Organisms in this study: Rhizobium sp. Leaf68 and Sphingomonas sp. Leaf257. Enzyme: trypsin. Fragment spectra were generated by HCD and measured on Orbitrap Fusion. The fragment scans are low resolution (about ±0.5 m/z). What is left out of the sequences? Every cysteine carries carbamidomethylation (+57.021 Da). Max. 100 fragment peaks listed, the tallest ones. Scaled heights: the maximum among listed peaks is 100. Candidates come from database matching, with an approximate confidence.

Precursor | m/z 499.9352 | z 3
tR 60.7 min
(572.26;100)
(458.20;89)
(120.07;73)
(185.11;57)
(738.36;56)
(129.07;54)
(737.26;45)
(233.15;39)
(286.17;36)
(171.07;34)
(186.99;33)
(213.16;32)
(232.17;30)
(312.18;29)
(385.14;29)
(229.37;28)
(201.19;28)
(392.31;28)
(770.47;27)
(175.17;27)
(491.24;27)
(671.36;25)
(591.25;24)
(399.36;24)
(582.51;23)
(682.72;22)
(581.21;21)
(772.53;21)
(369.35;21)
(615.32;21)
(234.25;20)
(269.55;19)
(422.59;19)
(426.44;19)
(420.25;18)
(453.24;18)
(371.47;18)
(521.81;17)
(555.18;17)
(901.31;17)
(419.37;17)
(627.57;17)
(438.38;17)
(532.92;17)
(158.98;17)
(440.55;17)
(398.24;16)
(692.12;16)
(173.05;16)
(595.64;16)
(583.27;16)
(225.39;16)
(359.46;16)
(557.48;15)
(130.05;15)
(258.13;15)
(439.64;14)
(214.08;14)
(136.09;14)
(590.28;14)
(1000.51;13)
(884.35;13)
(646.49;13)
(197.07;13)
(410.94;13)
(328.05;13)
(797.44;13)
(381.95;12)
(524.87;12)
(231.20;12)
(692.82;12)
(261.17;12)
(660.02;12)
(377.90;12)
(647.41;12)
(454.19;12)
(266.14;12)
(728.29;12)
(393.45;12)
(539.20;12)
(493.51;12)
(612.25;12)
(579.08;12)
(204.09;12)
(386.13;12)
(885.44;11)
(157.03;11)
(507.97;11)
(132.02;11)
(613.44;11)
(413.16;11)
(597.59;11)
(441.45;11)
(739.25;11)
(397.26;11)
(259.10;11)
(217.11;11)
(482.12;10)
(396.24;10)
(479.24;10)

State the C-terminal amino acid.
It is arginine (R).

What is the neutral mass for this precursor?
Neutral mass: 1496.784 Da; formula: (m/z − 1.00728) × 3.

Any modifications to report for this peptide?
None.

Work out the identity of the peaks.
- y1 +R, 175.17
- y2 +G, 232.17
- y4 +PE, 458.20
- y5 +N, 572.26
- y6 +V, 671.36
- y9 +VET, 1000.51
- b2 +VL, 213.16
- a2, 185.11

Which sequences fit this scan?
VLDAVVETVNPEGR
Confidence: very strong
Competing matches: none close

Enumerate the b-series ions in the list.
b2.

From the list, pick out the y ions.
y1, y2, y4, y5, y6 and y9.

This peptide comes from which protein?
Xanthine dehydrogenase family protein subunit M (N4G62_18060, A0ABU5LVH1, Sphingomonas sanguinis), residues 170 to 183.

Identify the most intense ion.
It is y5 at m/z 572.26: the last 5 residues (NPEGR), charge 1+.